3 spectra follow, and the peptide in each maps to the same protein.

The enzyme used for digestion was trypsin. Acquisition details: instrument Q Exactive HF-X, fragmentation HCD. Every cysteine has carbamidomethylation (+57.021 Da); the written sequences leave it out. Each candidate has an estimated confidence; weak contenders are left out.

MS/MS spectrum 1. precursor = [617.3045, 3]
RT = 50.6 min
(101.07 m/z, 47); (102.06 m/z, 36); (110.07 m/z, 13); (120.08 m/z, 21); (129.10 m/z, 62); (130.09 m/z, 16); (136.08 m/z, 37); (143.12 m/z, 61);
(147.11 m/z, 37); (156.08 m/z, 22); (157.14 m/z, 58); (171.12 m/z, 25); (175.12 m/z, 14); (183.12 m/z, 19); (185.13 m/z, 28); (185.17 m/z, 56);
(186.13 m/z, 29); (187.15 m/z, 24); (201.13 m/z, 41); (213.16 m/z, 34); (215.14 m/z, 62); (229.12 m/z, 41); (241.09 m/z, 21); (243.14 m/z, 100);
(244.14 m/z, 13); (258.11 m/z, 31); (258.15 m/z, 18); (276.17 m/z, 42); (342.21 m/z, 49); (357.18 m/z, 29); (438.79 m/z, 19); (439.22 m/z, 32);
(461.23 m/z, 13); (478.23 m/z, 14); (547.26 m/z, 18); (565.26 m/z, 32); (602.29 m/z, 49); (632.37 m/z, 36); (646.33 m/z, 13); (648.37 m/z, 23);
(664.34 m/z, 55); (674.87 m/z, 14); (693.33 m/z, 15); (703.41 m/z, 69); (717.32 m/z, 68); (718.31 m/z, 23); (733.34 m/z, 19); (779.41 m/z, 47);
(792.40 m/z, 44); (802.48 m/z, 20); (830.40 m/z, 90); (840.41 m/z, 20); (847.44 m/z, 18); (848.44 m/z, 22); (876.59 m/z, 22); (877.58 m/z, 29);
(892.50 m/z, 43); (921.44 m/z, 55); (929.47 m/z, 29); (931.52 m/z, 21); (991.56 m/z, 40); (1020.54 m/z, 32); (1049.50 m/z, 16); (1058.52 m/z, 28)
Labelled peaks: immonium Q at 101.07, immonium E at 102.06, y1-H2O at 129.10, y1-NH3 at 130.09, immonium Y at 136.08, y1 at 147.11, y2-H2O at 258.15, int. EVL at 342.21, int. VQE at 357.18, y3 at 439.22, b8 2+ at 461.23, b4 at 478.23, b5-H2O at 547.26, b5 at 565.26, y4 at 602.29, b6-H2O at 646.33, b6 at 664.34, y5 at 717.32, b7 at 792.40, y6 at 830.40, b8 at 921.44, y7 at 929.47, y8 at 1058.52
Rank 1: KYGESVQEVLDYYEK
Probability correct: 0.90

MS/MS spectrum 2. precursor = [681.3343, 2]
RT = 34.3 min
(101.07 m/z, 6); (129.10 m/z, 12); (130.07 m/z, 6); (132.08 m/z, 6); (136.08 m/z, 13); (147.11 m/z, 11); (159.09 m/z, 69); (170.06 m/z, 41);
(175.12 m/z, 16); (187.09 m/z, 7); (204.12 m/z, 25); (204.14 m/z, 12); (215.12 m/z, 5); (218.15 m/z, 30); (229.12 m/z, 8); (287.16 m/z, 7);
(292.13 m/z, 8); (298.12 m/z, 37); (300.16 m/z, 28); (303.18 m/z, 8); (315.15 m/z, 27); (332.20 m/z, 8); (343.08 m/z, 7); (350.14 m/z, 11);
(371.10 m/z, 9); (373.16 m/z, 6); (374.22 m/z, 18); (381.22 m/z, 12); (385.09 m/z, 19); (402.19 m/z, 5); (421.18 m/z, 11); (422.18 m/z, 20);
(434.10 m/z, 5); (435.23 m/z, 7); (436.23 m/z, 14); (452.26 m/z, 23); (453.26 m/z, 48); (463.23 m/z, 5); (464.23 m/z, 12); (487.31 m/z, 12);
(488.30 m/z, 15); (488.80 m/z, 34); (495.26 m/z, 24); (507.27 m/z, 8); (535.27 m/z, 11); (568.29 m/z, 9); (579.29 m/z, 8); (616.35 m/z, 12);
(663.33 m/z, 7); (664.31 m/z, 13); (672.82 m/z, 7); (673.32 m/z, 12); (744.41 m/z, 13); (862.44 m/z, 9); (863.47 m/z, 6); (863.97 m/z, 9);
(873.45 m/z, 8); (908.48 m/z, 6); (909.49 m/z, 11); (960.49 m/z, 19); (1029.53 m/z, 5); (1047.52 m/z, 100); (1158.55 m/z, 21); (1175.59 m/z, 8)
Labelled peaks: immonium Q at 101.07, immonium W at 159.09, y1 at 175.12, a2 at 287.16, b2-NH3 at 298.12, y2 at 303.18, b2 at 315.15, y3 at 374.22, b3 at 402.19, y4 at 487.31, y10-H2O 2+ at 579.29, y5 at 616.35, precursor-NH3 2+ at 672.82, y6 at 744.41, y7 at 873.45, y8 at 960.49, y9 at 1047.52, y10-NH3 at 1158.55, y10 at 1175.59
Rank 1: WQSSEQELAQR
Probability correct: 0.99

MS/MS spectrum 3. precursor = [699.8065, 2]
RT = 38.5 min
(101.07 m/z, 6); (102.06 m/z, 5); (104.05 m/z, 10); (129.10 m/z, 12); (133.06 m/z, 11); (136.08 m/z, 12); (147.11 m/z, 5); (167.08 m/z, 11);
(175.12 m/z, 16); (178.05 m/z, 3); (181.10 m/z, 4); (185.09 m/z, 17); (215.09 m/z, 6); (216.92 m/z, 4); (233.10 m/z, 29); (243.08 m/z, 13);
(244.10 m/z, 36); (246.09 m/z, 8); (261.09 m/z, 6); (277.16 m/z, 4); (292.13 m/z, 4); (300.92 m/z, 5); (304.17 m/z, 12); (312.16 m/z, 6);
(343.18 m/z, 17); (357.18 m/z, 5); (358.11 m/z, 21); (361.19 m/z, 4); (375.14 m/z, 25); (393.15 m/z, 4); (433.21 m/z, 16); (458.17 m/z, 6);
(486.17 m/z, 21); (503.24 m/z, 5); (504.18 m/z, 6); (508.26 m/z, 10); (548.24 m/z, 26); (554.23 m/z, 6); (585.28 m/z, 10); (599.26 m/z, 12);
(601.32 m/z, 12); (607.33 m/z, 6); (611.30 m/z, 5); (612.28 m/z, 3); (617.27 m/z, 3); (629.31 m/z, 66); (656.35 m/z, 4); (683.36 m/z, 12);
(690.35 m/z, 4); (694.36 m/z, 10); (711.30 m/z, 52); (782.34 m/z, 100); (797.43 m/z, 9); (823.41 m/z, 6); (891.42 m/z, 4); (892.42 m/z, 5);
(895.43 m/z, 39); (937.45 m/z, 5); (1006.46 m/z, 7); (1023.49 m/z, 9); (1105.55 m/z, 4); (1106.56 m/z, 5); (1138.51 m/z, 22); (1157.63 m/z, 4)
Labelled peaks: immonium Q at 101.07, a1 at 102.06, immonium M at 104.05, immonium Y at 136.08, y1 at 175.12, a2 at 233.10, b2-H2O at 243.08, int. DQ at 244.10, b2 at 261.09, y2 at 304.17, int. DQL at 357.18, b3-H2O at 358.11, int. MDQ at 375.14, y3 at 433.21, b4-H2O at 486.17, y8-H2O 2+ at 503.24, b4 at 504.18, y4 at 548.24, b5-H2O at 599.26, b5 at 617.27, y5 at 711.30, y6 at 782.34, y7 at 895.43, y8-NH3 at 1006.46, y8 at 1023.49, y9 at 1138.51
Rank 1: EMDQLAYDEER
Probability correct: 0.99

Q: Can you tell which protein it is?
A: DNA repair protein RecN (recN, A0AAW9JNX6, Carnobacterium maltaromaticum).

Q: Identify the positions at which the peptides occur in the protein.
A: WQSSEQELAQR (179-189), EMDQLAYDEER (289-299), KYGESVQEVLDYYEK (316-330).

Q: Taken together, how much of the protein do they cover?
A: Covered residues: 37/571 (6%).